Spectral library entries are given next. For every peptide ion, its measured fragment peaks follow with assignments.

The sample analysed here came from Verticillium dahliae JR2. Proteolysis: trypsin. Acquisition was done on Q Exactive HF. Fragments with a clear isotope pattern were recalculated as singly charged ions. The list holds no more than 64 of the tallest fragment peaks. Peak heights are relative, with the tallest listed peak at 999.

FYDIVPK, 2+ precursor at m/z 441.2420
70.066[99] = imm. P, 72.081[83] = imm. V, 74.061[20], 84.045[16], 84.081[121] = imm. K-NH3, 86.097[224] = imm. L/I, 101.108[17] = imm. K, 102.055[24]
110.072[32], 120.081[999] = imm. F, 129.102[125] = y1-H2O, 130.087[37] = y1-NH3, 136.076[466] = imm. Y, 143.118[19], 147.113[110] = y1, 159.091[16]
175.119[56], 182.081[17], 185.165[19], 197.129[21] = int VP, 201.123[49] = int DI-CO, 223.329[16], 226.155[113] = y2-H2O, 229.118[87] = int DI
244.166[804] = y2, 279.098[33] = int YD, 283.144[373] = a2, 311.138[26] = b2, 328.187[18] = int DIV, 343.241[50], 392.182[82] = int YDI, 426.167[64] = b3
456.319[31] = y4, 511.257[12], 571.345[132] = y5, 734.406[60] = y6
Certainty: very strong